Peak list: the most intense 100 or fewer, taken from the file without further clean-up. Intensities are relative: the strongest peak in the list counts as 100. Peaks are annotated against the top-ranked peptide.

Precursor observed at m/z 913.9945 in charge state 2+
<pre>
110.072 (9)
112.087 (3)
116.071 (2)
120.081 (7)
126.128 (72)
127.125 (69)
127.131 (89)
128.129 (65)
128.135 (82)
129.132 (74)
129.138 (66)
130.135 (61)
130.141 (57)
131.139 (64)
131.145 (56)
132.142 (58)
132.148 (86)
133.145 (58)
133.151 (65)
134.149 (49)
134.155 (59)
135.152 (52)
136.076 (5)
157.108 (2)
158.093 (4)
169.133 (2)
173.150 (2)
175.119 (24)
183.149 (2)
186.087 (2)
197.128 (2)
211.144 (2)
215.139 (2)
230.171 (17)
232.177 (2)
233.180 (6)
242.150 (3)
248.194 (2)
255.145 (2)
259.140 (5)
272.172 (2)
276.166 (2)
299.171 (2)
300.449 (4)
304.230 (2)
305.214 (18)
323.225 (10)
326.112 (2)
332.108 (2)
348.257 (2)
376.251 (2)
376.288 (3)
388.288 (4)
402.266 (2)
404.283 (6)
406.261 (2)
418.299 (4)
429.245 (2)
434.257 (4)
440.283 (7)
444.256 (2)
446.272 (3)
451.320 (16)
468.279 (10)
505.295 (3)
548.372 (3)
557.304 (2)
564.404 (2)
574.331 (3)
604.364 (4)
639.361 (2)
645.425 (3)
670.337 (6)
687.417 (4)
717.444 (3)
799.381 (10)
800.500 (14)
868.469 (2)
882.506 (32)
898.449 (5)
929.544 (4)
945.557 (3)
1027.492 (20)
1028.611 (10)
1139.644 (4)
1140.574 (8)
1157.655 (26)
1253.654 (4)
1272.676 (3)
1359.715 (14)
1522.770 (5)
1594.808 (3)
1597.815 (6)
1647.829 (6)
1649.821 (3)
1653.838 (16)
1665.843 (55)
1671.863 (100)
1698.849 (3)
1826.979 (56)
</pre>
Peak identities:
| m/z | ion |
|---|---|
| 112.087 | immonium R-NH3 |
| 126.128 | reporter ion |
| 127.125 | reporter ion |
| 127.131 | reporter ion |
| 128.129 | reporter ion |
| 128.135 | reporter ion |
| 129.132 | reporter ion |
| 129.138 | reporter ion |
| 130.135 | reporter ion |
| 130.141 | reporter ion |
| 131.139 | reporter ion |
| 131.145 | reporter ion |
| 132.142 | reporter ion |
| 132.148 | reporter ion |
| 133.145 | reporter ion |
| 133.151 | reporter ion |
| 134.149 | reporter ion |
| 134.155 | reporter ion |
| 135.152 | reporter ion |
| 136.076 | immonium Y |
| 157.108 | y1-H2O |
| 158.093 | y1-NH3 |
| 175.119 | y1 |
| 259.140 | y2-NH3 |
| 276.166 | y2 |
| 299.171 | int IQG |
| 305.214 | tag ion |
| 332.108 | int SDE |
| 429.245 | y4-NH3 |
| 440.283 | a1 |
| 446.272 | y4 |
| 468.279 | b1 |
| 557.304 | y5-NH3 |
| 574.331 | y5 |
| 670.337 | b3 |
| 687.417 | y6 |
| 799.381 | b4 |
| 800.500 | y7 |
| 898.449 | b5 |
| 929.544 | y8 |
| 1027.492 | b6 |
| 1028.611 | y9 |
| 1139.644 | y10-H2O |
| 1140.574 | b7 |
| 1157.655 | y10 |
| 1253.654 | b8 |
| 1272.676 | y11 |
| 1359.715 | y12 |
| 1826.979 | precursor |
Candidate sequences:
1. [+304.2071]-YSDEVEIIQGLTR [99%]
Calculated mass: 1825.9746 Da
Mass error: -0.1 ppm
Cleavages seen: 11 of 12
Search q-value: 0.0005
Measured neutral mass: 1825.974 Da
Cleavage: one end was not made by the enzyme

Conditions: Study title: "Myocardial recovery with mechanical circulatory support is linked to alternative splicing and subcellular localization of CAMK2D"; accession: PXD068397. organism=Homo sapiens. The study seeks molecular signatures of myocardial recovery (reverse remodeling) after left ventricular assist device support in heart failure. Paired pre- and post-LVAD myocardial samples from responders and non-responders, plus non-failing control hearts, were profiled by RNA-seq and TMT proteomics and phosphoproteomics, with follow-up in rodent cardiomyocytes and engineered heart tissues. Peptides were produced with trypsin as the protease. Source instrument: Q Exactive HF-X. The peak lists were processed by MaxQuant, which moves fragments of known charge to their 1+ m/z.